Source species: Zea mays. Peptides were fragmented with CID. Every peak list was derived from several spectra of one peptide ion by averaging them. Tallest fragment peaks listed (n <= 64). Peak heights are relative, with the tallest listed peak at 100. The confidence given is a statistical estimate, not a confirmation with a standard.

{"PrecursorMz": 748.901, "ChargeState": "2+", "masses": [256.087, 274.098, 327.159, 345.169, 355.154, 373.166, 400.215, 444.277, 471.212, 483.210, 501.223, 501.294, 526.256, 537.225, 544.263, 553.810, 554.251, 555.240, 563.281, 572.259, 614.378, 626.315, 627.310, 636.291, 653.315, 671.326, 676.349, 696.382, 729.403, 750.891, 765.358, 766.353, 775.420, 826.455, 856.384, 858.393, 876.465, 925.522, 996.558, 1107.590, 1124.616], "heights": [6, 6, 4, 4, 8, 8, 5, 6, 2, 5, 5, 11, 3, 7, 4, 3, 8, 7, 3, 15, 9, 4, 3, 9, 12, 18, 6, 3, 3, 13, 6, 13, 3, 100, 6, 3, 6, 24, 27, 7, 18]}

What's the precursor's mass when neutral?
1495.787 Da, i.e. (m/z − 1.00728) × 2.

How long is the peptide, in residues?
It contains 15 residues.

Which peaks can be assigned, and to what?
444.277: y4
501.294: y5
614.378: y6
729.403: y7
826.455: y8
925.522: y9
996.558: y10
1124.616: y11
274.098: b3
373.166: b4
501.223: b5
572.259: b6
671.326: b7
1107.590: y11-NH3
553.810: y11-H2O++
256.087: b3-H2O
355.154: b4-H2O
483.210: b5-H2O
554.251: b6-H2O
653.315: b7-H2O
345.169: a4
544.263: a6
400.215: TVQA internal

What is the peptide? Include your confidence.
GDTVQAVPDIGPTVK - secure, 99%

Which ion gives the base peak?
m/z 826.455 is labelled y8, which refers to the last 8 residues (PDIGPTVK), charge 1+.

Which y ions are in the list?
y4, y5, y6, y7, y8, y9, y10 and y11.

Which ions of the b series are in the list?
b3, b4, b5, b6 and b7.

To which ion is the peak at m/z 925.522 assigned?
m/z 925.522 represents y9, namely the last 9 residues (VPDIGPTVK), charge 1+.